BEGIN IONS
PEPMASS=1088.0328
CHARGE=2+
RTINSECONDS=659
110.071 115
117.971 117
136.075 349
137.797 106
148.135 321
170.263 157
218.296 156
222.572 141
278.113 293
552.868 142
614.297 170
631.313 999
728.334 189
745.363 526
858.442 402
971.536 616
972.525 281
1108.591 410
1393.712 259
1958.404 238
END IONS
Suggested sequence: YNYDLNGNLHLLNPSNSAR 90%
Formula: C94H143N29O31
Intensity explained: 68%
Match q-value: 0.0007
Residues whose order the peaks leave open: Y1-N2, Y3-L9, P14-R19
Annotation:
m/z 110.071: immonium H
m/z 136.075: immonium Y
m/z 278.113: b2
m/z 614.297: y6-NH3
m/z 631.313: y6
m/z 728.334: y7-NH3
m/z 745.363: y7
m/z 858.442: y8
m/z 971.536: y9
m/z 1108.591: y10

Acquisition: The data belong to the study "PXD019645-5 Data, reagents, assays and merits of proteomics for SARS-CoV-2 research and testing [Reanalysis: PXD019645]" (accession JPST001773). Deep-scale proteomes of cell line models used in SARS-CoV-2 research (Calu-3, Caco-2, ACE2-transfected A549, Vero E6) and proteome changes upon viral infection of Vero E6 cells, reanalysed here. Peptides were generated by digestion with trypsin. Spectrometer: Orbitrap Fusion Lumos.